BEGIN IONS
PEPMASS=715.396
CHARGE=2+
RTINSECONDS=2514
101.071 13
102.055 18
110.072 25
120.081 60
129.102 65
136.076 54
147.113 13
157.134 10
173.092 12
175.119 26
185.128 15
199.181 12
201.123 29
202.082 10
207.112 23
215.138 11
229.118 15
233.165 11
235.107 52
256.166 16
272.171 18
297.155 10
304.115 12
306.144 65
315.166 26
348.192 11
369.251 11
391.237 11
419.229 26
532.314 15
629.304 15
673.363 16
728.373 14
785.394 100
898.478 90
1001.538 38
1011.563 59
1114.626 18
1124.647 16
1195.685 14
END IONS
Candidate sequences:
1. YAALLIGVAYGYR [secure]
Modifications: none
Elemental formula: C69H104N16O17
Calculated mass: 1428.7765 Da
Share of listed intensity explained: 59%
Bond coverage: 8 of 12
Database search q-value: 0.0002
Order not fixed by the main ion series: Y1-A2, A9-Y12
Explained peaks: 175.119 y1, 629.304 y5, 728.373 y6, 785.394 y7, 898.478 y8, 1011.563 y9, 1124.647 y10, 1195.685 y11, 235.107 b2, 306.144 b3, 419.229 b4, 532.314 b5, 207.112 a2, 391.237 a4, 157.134 internal-AL-CO, 185.128 internal-AL, 256.166 internal-AAL, 369.251 internal-AALL, 136.076 imm(Y)

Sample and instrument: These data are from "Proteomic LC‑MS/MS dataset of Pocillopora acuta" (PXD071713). The sample is from Pocillopora acuta. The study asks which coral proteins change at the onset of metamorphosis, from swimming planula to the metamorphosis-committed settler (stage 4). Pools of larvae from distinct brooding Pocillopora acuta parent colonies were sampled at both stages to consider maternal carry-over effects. Experimental condition: material: whole larvae (pool of 10); time: planula larva. Digestion: trypsin. Acquisition: HCD on Q Exactive HF.